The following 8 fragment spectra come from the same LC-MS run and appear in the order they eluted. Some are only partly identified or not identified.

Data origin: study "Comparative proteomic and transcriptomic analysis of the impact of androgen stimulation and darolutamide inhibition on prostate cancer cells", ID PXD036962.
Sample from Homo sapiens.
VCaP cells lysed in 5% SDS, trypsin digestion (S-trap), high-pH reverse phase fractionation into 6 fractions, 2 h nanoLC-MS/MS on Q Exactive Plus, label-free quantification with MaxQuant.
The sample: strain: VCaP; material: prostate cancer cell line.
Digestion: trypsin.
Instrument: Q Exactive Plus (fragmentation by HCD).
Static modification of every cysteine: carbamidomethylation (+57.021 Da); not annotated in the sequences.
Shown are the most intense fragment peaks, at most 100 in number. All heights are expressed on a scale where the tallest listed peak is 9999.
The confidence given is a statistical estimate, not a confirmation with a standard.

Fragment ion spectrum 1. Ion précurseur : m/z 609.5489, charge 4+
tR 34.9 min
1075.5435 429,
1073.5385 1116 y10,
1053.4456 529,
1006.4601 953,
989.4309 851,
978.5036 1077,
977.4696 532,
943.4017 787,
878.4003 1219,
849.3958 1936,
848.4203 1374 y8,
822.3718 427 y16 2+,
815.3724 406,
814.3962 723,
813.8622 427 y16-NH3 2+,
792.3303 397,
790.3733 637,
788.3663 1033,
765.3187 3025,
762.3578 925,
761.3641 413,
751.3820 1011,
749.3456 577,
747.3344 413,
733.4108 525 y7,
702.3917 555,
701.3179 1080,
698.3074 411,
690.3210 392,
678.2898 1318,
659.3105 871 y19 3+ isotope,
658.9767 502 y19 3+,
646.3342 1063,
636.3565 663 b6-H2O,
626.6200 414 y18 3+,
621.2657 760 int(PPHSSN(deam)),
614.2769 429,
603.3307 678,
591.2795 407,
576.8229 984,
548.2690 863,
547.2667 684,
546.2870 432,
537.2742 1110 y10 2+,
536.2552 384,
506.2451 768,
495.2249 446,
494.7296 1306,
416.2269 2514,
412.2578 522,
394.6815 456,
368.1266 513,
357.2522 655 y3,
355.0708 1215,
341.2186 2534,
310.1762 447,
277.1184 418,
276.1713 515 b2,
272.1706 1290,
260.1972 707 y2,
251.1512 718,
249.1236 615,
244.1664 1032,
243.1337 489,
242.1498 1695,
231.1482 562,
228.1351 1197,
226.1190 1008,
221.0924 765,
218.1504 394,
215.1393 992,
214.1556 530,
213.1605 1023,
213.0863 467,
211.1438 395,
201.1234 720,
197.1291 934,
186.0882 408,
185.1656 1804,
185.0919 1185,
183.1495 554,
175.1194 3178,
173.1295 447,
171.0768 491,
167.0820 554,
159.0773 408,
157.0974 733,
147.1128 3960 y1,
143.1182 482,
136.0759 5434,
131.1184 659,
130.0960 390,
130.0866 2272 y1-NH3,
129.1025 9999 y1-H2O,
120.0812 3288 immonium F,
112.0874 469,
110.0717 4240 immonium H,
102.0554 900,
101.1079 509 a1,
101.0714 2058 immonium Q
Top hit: KFPSPPHSSN(deam)GHSPQDTSTSPIK selected as M+1
Conf.: 0.70
Alternative assignments: something else (0.30)

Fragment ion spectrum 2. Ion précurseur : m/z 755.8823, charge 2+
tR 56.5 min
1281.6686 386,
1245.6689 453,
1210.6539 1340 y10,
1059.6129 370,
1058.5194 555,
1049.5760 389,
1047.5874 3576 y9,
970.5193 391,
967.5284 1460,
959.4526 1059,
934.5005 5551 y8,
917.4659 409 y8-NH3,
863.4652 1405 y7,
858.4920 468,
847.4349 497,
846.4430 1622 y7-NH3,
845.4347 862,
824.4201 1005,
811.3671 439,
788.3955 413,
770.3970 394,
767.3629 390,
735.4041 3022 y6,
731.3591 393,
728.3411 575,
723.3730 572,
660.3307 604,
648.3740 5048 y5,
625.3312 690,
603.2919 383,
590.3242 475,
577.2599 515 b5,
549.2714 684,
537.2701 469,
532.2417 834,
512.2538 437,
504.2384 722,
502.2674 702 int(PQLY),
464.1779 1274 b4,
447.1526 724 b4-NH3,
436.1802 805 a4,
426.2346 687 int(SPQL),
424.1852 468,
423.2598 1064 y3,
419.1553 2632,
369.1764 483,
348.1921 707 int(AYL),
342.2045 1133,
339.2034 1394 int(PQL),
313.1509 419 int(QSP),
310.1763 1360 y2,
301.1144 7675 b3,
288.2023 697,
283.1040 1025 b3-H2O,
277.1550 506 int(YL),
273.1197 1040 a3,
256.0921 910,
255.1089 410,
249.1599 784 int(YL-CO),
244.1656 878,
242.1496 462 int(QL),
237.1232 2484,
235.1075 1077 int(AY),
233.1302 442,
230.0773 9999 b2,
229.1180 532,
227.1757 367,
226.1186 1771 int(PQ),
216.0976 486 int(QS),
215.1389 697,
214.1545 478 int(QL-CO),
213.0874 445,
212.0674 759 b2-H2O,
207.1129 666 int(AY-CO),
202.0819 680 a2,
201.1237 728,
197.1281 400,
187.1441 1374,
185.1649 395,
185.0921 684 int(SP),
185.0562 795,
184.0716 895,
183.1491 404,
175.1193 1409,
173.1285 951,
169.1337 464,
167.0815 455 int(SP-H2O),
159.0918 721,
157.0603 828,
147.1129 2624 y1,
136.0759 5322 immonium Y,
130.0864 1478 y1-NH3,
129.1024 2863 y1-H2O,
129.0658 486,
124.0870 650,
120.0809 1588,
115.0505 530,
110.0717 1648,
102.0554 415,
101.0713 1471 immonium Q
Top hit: NN(deam)AYLAQSPQLYK
Conf.: 0.80
Alternative assignments: N(deam)NAYLAQSPQLYK (0.20)
These differ only in where the modification sits.

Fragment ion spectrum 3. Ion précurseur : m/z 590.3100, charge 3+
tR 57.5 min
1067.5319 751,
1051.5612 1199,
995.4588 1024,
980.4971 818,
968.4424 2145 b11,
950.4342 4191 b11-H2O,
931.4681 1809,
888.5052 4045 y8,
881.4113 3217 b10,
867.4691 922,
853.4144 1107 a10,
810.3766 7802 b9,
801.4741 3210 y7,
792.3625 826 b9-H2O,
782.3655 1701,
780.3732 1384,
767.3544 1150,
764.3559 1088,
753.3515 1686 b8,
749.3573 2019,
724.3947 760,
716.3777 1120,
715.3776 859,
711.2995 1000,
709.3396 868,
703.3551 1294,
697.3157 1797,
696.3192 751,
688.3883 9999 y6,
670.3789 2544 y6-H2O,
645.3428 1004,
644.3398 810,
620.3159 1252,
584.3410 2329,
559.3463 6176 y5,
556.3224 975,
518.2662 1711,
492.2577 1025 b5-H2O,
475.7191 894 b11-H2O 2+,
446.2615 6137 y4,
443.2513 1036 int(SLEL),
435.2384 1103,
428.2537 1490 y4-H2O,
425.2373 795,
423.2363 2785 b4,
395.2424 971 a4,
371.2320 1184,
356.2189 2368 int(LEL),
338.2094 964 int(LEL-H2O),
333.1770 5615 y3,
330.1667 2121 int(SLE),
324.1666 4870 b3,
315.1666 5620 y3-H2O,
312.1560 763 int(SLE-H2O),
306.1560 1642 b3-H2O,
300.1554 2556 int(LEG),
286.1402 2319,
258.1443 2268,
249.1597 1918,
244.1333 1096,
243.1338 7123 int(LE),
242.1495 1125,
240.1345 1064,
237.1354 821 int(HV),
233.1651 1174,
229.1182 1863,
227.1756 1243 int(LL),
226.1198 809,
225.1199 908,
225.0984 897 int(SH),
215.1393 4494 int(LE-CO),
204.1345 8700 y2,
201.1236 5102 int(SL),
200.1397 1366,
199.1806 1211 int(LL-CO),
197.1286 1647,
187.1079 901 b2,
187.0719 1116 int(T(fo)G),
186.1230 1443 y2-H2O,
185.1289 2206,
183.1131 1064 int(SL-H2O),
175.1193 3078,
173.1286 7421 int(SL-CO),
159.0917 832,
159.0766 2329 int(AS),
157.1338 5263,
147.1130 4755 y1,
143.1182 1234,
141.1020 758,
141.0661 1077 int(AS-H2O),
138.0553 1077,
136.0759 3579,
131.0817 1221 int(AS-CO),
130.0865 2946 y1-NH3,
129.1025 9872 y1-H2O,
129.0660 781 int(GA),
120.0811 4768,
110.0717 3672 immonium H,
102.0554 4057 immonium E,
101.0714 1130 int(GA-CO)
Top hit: VSHVST(fo)GGGASLELLEGK
Conf.: 0.65
Alternative assignments: VSHVS(fo)TGGGASLELLEGK (0.25)
These differ only in where the modification sits.

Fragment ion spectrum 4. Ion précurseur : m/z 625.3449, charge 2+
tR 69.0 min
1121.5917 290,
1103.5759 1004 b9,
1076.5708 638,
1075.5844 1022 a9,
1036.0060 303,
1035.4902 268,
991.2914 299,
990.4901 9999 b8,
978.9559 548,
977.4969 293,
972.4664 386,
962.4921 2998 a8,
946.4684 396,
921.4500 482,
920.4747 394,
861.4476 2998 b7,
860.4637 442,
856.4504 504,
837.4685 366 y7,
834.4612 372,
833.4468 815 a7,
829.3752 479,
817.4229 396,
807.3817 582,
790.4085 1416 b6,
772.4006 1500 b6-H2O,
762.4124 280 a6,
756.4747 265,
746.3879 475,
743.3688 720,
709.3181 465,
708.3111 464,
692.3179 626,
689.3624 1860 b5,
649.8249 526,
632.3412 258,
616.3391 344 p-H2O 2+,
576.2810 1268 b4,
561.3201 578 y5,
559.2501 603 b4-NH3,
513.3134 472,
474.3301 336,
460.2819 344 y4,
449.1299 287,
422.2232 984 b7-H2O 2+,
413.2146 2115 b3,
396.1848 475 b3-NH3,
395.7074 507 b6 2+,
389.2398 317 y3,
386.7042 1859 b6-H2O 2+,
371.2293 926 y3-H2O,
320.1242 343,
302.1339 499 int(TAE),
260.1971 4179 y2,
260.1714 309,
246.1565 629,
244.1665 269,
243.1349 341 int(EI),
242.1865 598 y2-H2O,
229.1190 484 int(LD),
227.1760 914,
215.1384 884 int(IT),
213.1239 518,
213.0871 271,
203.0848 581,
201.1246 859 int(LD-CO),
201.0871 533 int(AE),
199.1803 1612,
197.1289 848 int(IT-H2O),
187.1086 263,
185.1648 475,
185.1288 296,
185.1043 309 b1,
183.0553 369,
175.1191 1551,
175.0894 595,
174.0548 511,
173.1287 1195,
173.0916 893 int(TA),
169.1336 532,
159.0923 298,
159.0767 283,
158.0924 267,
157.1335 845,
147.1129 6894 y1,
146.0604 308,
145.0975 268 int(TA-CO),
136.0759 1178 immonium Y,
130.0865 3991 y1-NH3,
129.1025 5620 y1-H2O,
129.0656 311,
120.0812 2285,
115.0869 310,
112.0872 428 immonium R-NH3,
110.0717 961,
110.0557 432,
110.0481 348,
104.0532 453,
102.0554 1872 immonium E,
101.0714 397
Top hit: (fo)-RLDYITAEIK
Conf.: 0.85
Alternative assignments: something else (0.15)

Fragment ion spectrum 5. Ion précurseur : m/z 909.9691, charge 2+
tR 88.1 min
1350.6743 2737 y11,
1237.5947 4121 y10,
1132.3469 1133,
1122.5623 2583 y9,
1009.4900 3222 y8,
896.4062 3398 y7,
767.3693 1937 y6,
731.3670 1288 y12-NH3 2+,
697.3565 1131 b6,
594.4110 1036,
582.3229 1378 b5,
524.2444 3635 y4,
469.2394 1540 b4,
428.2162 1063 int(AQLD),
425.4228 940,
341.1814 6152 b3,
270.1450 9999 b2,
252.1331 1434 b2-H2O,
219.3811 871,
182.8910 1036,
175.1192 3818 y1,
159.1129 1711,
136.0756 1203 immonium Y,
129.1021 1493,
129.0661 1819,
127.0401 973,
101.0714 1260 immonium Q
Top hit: (fo)-LQAQLDLIEKDYADR
Conf.: 0.90

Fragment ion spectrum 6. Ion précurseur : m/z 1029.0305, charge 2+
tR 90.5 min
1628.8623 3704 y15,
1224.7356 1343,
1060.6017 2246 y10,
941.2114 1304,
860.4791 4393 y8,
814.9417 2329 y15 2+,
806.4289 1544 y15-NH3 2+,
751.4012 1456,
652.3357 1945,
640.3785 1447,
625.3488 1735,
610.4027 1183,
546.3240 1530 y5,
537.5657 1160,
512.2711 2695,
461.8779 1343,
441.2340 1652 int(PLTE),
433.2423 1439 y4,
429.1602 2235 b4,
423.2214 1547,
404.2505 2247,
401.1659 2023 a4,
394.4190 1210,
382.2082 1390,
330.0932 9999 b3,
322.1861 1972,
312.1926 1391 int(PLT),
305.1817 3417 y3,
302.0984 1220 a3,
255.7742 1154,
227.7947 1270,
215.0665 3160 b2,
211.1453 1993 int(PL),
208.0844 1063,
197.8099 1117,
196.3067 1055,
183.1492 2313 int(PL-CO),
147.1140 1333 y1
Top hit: (fo)-GEDVPLTEQTVSQVLQSAK
Conf.: 0.85
Alternative assignments: something else (0.15)

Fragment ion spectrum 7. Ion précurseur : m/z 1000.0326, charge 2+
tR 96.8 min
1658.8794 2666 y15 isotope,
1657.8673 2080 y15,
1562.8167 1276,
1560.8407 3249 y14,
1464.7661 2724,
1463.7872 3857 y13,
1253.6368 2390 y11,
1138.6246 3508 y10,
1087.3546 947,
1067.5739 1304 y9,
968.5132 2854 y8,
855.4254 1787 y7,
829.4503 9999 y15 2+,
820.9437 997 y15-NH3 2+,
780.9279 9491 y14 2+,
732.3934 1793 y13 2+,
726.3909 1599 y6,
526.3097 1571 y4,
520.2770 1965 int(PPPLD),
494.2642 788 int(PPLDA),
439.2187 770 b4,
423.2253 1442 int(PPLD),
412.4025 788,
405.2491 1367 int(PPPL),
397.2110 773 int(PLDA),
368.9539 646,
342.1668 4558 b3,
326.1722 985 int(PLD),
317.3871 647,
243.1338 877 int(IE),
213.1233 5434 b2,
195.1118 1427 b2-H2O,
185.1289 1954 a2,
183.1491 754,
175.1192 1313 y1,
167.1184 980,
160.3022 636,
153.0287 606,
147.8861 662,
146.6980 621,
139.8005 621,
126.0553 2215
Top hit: (fo)-AIEPPPLDAVIEAEHTLR
Conf.: 0.85
Alternative assignments: something else (0.15)

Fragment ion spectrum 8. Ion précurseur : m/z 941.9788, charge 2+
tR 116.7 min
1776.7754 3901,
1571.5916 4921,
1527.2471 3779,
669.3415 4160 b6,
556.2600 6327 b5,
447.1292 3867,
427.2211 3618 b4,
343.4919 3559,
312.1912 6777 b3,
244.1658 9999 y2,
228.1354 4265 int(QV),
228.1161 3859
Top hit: (fo)-ALVDELEWEIAQVDPK
Conf.: 0.40
Alternative assignments: something else (0.60)